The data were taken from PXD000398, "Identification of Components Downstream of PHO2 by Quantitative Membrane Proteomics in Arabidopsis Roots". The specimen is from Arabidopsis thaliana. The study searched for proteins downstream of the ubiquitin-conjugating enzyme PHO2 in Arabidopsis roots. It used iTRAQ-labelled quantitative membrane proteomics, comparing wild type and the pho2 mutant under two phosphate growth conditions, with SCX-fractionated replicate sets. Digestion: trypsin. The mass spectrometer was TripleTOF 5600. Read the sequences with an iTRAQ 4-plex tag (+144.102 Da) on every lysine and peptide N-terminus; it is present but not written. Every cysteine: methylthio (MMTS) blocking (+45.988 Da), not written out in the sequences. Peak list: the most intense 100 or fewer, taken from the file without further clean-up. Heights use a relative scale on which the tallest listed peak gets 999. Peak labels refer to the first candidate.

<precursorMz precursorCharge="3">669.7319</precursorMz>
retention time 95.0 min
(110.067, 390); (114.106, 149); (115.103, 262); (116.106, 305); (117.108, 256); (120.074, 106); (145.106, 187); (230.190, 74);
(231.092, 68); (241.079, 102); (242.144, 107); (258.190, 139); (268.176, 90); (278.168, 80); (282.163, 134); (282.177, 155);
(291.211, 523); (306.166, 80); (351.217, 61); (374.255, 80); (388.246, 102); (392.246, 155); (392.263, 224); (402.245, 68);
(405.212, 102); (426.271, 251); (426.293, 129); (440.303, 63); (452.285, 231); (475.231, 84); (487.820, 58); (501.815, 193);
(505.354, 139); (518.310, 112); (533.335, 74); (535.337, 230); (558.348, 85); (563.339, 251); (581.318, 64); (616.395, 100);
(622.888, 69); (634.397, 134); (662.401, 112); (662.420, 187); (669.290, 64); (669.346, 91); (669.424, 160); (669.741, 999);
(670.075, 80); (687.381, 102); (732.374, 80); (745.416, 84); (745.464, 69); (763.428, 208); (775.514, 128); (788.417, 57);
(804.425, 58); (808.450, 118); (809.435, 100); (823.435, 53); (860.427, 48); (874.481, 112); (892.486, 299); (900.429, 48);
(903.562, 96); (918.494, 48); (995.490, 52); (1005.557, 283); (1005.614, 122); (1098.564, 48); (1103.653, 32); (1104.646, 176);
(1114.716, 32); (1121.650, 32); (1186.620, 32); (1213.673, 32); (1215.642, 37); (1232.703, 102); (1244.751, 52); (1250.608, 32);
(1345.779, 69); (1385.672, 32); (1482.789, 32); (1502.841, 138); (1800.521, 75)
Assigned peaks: 291.21 = y1 +K; 392.26 = y2 +T; 505.35 = y3 +L; 634.40 = y4 +E; 763.43 = y5 +E; 892.49 = y6 +E; 1005.56 = y7 +I; 1104.65 = y8 +V; 1232.70 = y9 +Q; 1345.78 = y10 +L; 258.19 = b1 +I; 426.29 = b3 +PA; 563.34 = b4 +H; 282.18 = b4++; 662.42 = b5 +V; 775.51 = b6 +L; 388.25 = b6++; 903.56 = b7 +Q; 452.29 = b7++; 501.82 = b8++ +V; 558.35 = b9++ +I; 1244.75 = b10 +E; 622.89 = b10++; 1502.84 = b12 +EE; 808.45 = b13++ +L; 374.26 = y2-H2O; 745.42 = y5-H2O; 874.48 = y6-H2O; 1215.64 = y9-NH3; 518.31 = PAHVL internal; 114.11 = reporter; 115.10 = reporter; 116.11 = reporter; 117.11 = reporter
Top hit: IPAHVLQVIEEELTK 0.99
PTMs: only the fixed ones | Matched intensity: 51% | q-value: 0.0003 | Order taken from the database: P2-A3